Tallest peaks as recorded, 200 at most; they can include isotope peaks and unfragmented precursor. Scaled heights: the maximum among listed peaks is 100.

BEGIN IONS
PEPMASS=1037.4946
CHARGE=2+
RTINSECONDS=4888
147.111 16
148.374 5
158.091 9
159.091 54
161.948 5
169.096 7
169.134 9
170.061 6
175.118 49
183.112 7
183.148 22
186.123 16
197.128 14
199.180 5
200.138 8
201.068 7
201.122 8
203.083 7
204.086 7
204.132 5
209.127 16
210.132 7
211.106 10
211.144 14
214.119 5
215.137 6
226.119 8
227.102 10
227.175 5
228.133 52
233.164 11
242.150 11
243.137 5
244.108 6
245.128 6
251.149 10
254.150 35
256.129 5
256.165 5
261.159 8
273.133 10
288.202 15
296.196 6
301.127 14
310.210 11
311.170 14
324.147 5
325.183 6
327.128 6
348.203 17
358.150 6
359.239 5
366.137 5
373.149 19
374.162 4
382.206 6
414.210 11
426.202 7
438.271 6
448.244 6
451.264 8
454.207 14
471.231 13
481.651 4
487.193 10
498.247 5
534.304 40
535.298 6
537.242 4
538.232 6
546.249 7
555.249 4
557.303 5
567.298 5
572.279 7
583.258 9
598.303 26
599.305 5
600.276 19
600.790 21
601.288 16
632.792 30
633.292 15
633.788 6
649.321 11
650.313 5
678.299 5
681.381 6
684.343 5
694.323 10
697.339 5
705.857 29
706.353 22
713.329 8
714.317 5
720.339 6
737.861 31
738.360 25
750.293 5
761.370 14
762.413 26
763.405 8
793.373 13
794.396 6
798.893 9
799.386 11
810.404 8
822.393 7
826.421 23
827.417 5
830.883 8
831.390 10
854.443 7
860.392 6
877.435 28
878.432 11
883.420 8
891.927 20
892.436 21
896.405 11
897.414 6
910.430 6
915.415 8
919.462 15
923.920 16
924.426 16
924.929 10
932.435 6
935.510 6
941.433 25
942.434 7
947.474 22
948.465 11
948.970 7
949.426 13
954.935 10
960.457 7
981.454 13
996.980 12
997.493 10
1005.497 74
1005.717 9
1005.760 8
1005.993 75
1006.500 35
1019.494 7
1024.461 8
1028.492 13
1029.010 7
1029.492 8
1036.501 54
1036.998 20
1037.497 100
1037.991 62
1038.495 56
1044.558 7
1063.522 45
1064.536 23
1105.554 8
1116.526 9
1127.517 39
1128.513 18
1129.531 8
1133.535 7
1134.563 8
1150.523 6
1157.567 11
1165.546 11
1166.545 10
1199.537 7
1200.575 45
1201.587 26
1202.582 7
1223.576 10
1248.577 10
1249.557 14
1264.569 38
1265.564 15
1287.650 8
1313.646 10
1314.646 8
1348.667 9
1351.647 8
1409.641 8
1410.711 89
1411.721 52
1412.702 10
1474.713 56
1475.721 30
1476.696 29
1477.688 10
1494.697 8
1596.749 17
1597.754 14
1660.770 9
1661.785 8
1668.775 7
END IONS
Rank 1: LNWGEPIHWDLDM[Oxidation]YIR
Confidence in the match: 99%
Alternatives: n/a
Chemical formula: C96H136N24O26S
Theoretical neutral mass: 2072.9778 Da
Error: -1.5 ppm
Bond coverage: 14 of 15
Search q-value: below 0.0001
Precursor neutral mass: 2072.975 Da
Stretches of unproven order: L1-N2
Ions assigned:
- 158.091: y(1)-17
- 159.091: imm. W
- 175.118: y(1)
- 200.138: a(2)
- 211.106: b(2)-17
- 228.133: b(2)
- 288.202: y(2)
- 348.203: internal PIH
- 358.150: internal NWG
- 373.149: internal WGE
- 414.210: b(3)
- 451.264: y(3)
- 454.207: b(4)-17
- 471.231: b(4)
- 487.193: internal NWGE
- 534.304: y(4)-64
- 555.249: y(8)-18^2+
- 572.279: a(5)
- 583.258: b(5)-17
- 598.303: y(4)
- 599.305: y(4) 13C
- 600.276: b(5)
- 600.790: y(9)-64^2+
- 601.288: y(9)-64^2+ 13C
- 632.792: y(9)^2+
- 633.292: y(9)^2+ 13C
- 697.339: b(6)
- 705.857: y(11)-64^2+
- 706.353: y(11)-64^2+ 13C
- 713.329: y(5)
- 737.861: y(11)^2+
- 738.360: y(11)^2+ 13C
- 762.413: y(6)-64
- 793.373: b(7)-17
- 798.893: y(13)-64^2+
- 810.404: b(7)
- 822.393: y(13)-17^2+
- 826.421: y(6)
- 827.417: y(6) 13C
- 830.883: y(13)^2+
- 831.390: y(13)^2+ 13C
- 877.435: y(7)-64
- 878.432: y(7)-64 13C
- 891.927: y(14)-64^2+
- 892.436: y(14)-64^2+ 13C
- 915.415: y(14)-17^2+
- 923.920: y(14)^2+
- 924.426: y(14)^2+ 13C
- 924.929: y(14)^2+ 13C2
- 941.433: y(7)
- 942.434: y(7) 13C
- 947.474: b(8)
- 1005.497: parent-64^2+
- 1005.993: parent-64^2+ 13C
- 1006.500: parent-64^2+ 13C2
- 1028.492: parent-18^2+
- 1037.497: parent^2+
- 1037.991: parent^2+ 13C
- 1038.495: parent^2+ 13C2
- 1063.522: y(8)-64
- 1105.554: a(9)
- 1116.526: b(9)-17
- 1127.517: y(8)
- 1128.513: y(8) 13C
- 1133.535: b(9)
- 1200.575: y(9)-64
- 1201.587: y(9)-64 13C
- 1202.582: y(9)-64 13C2
- 1248.577: b(10)
- 1264.569: y(9)
- 1265.564: y(9) 13C
- 1410.711: y(11)-64
- 1411.721: y(11)-64 13C
- 1474.713: y(11)
- 1475.721: y(11) 13C
- 1476.696: b(12)
- 1477.688: b(12) 13C
- 1660.770: y(13)
- 1661.785: y(13) 13C

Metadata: Sample from Rattus norvegicus. Study of how hyperglycemia affects heart sensitivity to ischemia-reperfusion. Isolated rat hearts were perfused ex vivo with normoglycemic or hyperglycemic Krebs-Henseleit buffer and submitted to ischemia-reperfusion, and cardiac mitochondria were analysed by label-free shotgun proteomics. Sample conditions: material: cardiac mitochondria; treatment: ex vivo ischemia-reperfusion; medium: hyperglycemic Krebs-Henseleit buffer. Proteins were proteolysed with trypsin. Instrument | Q Exactive HF.